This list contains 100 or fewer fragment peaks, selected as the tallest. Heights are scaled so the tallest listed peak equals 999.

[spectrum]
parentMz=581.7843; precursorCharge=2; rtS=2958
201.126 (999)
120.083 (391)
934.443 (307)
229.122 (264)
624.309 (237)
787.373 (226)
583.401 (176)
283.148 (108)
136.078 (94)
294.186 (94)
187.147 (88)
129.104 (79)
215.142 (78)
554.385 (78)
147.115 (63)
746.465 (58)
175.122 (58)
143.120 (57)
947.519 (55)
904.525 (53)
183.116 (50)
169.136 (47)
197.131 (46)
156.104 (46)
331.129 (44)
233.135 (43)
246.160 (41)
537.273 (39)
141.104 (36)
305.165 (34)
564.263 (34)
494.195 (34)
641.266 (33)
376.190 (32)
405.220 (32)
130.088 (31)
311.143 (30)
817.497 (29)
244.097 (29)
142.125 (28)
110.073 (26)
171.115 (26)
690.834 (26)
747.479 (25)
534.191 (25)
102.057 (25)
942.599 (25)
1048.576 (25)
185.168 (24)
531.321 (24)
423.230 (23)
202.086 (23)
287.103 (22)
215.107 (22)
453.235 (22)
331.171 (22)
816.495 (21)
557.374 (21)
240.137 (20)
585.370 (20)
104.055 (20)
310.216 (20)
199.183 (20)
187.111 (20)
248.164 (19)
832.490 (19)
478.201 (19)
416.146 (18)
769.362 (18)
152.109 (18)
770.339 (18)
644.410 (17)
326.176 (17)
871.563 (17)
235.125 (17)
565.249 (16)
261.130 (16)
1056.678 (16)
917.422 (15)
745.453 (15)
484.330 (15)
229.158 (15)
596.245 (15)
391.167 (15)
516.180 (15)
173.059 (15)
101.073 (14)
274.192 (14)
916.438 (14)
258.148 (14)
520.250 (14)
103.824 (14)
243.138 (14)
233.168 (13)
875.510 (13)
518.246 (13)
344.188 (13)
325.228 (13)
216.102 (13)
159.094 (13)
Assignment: DIFYSNEFK [secure, 99%]
Molecular formula: C55H75N11O17
Monoisotopic mass: 1161.5342 Da
Error: +17.0 ppm
Explained intensity: 61%
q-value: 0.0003
Source protein: Uncharacterized protein (BTBSAS_110049, A0A1D2KJ00)
Location: 19-27
Residues the ladder does not order: D1-I2
Labelled peaks: 102.057 = imm E, 120.083 = imm F, 129.104 = y1-18, 130.088 = y1-17, 136.078 = imm Y, 147.115 = y1, 201.126 = a2, 202.086 = int(SN), 216.102 = int(NE-28), 229.122 = b2, 244.097 = int(NE), 283.148 = int(FY-28), 294.186 = y2, 311.143 = int(FY), 331.129 = int(SNE), 376.190 = b3, 391.167 = int(NEF), 405.220 = y3-18, 423.230 = y3, 478.201 = int(SNEF), 494.195 = int(YSNE), 520.250 = y4-17, 537.273 = y4, 624.309 = y5, 769.362 = y6-18, 787.373 = y6, 916.438 = y7-18, 917.422 = y7-17, 934.443 = y7

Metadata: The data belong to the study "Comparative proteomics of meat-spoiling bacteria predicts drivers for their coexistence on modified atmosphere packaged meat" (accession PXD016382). Recorded for this sample: material: bacterial cells; medium: meat simulation medium; time: exponential growth phase. The proteins underwent trypsin digestion. The peptide ions were fragmented by HCD; the mass spectrometer was Q Exactive HF-X.